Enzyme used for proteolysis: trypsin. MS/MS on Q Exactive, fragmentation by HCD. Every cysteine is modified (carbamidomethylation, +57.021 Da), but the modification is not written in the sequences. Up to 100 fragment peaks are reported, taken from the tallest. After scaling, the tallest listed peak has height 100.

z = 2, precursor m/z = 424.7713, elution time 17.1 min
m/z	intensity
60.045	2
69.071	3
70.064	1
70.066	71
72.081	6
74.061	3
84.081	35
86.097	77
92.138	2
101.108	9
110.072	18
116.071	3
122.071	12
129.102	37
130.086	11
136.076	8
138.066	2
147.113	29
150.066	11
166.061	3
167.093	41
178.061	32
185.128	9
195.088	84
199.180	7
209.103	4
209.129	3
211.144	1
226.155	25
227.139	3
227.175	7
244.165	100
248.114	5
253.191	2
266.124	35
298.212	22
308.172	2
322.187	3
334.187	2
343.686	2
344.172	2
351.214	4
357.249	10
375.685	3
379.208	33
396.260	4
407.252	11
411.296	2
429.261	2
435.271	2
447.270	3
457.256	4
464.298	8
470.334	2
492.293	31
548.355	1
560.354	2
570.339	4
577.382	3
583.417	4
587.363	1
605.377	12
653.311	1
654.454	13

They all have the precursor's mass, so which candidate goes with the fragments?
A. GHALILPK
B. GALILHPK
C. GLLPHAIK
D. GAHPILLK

A fits best. Matched b and y ions stand at 12 for A, 4 for B, 2 for C and 4 for D.

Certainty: near certain, 99%
Identified fragments: [(244.17, "y2"), (195.09, "b2"), (86.10, "Imm-L/I"), (70.07, "Imm-P"), (167.09, "a2"), (129.10, "y1-H2O"), (266.12, "b3"), (84.08, "Imm-K-NH3"), (379.21, "b4"), (492.29, "b5"), (147.11, "y1"), (226.16, "y2-H2O"), (298.21, "internal ALI"), (110.07, "Imm-H"), (654.45, "y6"), (605.38, "b6"), (130.09, "y1-NH3"), (357.25, "y3"), (185.13, "internal AL"), (101.11, "Imm-K"), (464.30, "a5"), (199.18, "internal LI-CO"), (227.18, "internal LI"), (248.11, "b3-H2O"), (351.21, "a4"), (396.26, "y7 2+"), (209.10, "internal HA"), (583.42, "y5"), (227.14, "y2-NH3"), (577.38, "a6"), (322.19, "internal HAL"), (470.33, "y4"), (435.27, "internal HALI"), (411.30, "internal ALIL"), (211.14, "internal LP"), (587.36, "b6-H2O")]